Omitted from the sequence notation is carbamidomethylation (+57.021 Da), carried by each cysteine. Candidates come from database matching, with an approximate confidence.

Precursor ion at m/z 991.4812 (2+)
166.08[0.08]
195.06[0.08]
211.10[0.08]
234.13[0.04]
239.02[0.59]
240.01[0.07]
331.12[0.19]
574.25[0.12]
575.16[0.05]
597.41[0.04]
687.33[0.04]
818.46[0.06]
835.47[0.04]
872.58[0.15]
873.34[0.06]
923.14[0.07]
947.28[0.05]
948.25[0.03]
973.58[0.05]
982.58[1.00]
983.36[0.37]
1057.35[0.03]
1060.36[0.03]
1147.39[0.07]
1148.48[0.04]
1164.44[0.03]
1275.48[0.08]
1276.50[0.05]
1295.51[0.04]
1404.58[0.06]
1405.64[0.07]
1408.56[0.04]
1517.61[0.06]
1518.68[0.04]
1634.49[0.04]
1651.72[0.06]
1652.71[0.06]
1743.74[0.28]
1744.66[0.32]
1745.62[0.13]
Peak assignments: [(982.58, "precursor-H2O++"), (239.02, "b2"), (1744.66, "y16 M+1"), (1743.74, "y16"), (331.12, "y3"), (872.58, "y16++"), (574.25, "y6"), (1275.48, "y12"), (211.10, "a2"), (923.14, "y17++"), (1652.71, "b15 M+1"), (1517.61, "y14"), (1651.72, "b15"), (1404.58, "y13"), (947.28, "y9"), (575.16, "y6 M+1"), (1276.50, "y12 M+1"), (1408.56, "b12"), (234.13, "y2"), (1295.51, "b11"), (835.47, "b7"), (687.33, "y7"), (1518.68, "y14 M+1"), (1060.36, "y10"), (1164.44, "b10"), (948.25, "y9 M+1")]
Proposed sequence: HTPEIEQSIEMIGGEPSK (confidence 99%)
Modified residues: none; Theoretical neutral mass: 1980.9463 Da; Precursor error: +0.8 ppm; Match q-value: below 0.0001; Measured neutral mass: 1980.948 Da; Residues the ladder does not order: P3-E4, G13-E15, S17-K18

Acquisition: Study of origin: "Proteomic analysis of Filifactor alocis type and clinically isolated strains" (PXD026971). The sample is from Filifactor alocis. Sample conditions: material: cells; medium: fastidious anaerobe agar; time: 3 days; extract: tryptic digest (PreOmics iST). The digestion used trypsin. Data were collected with HCD fragmentation on Orbitrap Fusion. The fragment scans are low resolution (about ±0.5 m/z).